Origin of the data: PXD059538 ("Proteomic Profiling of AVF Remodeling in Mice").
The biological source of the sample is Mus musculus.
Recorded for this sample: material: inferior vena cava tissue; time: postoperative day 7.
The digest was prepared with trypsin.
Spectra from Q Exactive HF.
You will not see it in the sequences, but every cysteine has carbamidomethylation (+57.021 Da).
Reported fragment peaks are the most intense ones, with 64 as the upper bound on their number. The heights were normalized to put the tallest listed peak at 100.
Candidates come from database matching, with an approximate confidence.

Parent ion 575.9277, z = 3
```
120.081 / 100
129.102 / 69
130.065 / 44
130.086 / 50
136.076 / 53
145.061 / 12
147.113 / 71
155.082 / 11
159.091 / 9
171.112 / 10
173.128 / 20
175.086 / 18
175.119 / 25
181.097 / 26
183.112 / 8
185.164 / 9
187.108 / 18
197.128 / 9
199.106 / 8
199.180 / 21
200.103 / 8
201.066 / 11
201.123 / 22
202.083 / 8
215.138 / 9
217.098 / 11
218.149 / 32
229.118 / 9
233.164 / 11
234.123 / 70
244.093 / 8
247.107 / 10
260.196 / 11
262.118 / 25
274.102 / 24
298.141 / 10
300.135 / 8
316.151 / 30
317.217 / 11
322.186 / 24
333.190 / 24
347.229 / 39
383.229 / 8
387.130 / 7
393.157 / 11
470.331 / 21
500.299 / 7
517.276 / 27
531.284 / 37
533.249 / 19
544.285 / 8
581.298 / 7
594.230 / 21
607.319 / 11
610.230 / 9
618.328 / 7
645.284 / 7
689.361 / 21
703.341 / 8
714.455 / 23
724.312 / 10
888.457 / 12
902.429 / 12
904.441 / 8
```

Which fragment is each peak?
y1 +K 147.113, y2 +A 218.149, y3 +V 317.217, y5 +DW 618.328, y6 +A 689.361, y8 +AQ 888.457, b2 +NF 262.118, b3 +M 393.157, b5 +NS 594.230, y1-18 129.102, y1-17 130.086, y2-17 201.123, a2 234.123, F immonium 120.081, W immonium 159.091

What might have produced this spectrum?
NFMNSPM(+15.99)AQADWVAK
Match confidence: fairly high, 95%
Competing matches: NFM(+15.99)NSPMAQADWVAK [very low, 5%]

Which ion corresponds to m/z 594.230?
m/z 594.230 is labelled b5, which refers to the first 5 residues (NFMNS), charge 1+.

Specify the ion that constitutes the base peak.
m/z 120.081 is F immonium: the immonium ion of phenylalanine.

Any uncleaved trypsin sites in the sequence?
Missed sites: 0.

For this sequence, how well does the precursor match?
The calculated m/z comes out at 575.9290, for an error of -2.2 ppm.